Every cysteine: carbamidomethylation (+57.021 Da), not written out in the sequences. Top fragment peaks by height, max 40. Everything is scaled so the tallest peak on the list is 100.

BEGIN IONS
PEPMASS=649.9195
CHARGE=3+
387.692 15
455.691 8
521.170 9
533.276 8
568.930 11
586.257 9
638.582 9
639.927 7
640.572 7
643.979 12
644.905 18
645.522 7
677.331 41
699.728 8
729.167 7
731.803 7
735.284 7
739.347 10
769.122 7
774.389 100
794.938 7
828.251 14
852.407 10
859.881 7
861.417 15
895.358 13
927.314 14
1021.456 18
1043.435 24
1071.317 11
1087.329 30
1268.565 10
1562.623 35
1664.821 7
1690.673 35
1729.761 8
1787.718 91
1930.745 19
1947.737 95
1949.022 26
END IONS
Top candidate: CPECCVVCSPGSFNPR and a sodium ion in place of a proton (+21.982 Da), position not fixed by the fragments
Match probability: 90%
Also possible: -
Species: Mus musculus
What each peak is:
- 533.276: y4
- 677.331: y6 +GS
- 774.389: y7 +P
- 387.692: y7^2+
- 861.417: y8 +S
- 1021.456: y9 +C
- 1690.673: y14
- 1787.718: y15 +P
- 729.167: b5
- 828.251: b6 +V
- 927.314: b7 +V
- 1087.329: b8 +C
- 1947.737: parent

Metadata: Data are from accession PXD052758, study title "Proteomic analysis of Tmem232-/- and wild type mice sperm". Sample source (organism): Mus musculus. Experimental condition: material: sperm from caudal epididymis; time: 8 weeks old; multiplexed genotypes: Tmem232 knockout and wild type. Protease used: trypsin. MS instrument: timsTOF Pro. Peaks come from MaxQuant's processed lists, in which most multiply charged fragments are given as 1+.